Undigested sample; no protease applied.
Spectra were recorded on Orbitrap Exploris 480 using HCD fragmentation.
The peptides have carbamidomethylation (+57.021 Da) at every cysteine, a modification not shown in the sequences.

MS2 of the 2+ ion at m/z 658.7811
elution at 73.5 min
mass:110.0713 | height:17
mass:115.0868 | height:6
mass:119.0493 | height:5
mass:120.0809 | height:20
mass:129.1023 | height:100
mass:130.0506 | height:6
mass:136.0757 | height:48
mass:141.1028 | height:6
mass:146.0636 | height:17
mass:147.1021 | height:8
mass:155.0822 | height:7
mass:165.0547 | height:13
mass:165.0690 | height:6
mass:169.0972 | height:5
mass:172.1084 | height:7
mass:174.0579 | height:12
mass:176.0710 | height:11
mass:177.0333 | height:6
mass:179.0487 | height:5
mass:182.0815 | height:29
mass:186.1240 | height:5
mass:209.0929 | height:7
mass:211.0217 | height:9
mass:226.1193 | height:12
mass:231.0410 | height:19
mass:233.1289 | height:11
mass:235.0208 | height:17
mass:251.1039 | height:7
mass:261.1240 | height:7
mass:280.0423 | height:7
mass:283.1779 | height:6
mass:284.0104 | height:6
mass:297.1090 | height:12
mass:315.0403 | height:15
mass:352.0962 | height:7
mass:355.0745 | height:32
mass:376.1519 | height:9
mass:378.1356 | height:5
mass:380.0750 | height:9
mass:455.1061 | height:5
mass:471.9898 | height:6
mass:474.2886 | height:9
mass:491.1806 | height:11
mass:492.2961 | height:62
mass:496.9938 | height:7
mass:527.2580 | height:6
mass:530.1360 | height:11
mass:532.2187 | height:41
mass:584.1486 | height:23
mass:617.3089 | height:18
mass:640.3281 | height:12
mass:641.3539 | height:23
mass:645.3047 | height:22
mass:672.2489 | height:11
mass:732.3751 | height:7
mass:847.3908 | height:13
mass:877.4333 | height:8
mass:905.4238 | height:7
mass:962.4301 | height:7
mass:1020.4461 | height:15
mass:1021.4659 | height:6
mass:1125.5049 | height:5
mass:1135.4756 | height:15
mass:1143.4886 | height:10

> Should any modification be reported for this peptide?
Yes. The peptide carries the following: acetylation on the N-terminus.

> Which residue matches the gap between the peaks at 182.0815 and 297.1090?
The difference is 115.0275, which corresponds to aspartate (D), residue mass 115.0269.

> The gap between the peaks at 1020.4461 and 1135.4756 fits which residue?
The difference is 115.0295, which corresponds to aspartate (D), residue mass 115.0269.

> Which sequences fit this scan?
[Acetyl]-MDSRIPYDDY (confidence 99%)

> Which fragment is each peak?
182.0815 (y1 +Y), 297.1090 (y2 +D), 672.2489 (y5 +PYD), 1143.4886 (y9), 174.0579 (b1 +[Acetyl]-M), 532.2187 (b4 +DSR), 645.3047 (b5 +I), 905.4238 (b7 +PY), 1020.4461 (b8 +D), 1135.4756 (b9 +D), 146.0636 (a1), 617.3089 (a5), 376.1519 (PYD internal), 491.1806 (PYDD internal), 136.0757 (imm(Y))

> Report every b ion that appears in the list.
b1, b4, b5, b7, b8 and b9.

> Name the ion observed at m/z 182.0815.
The peak at m/z 182.0815 comes from y1, that is, the last residue (Y), charge 1+.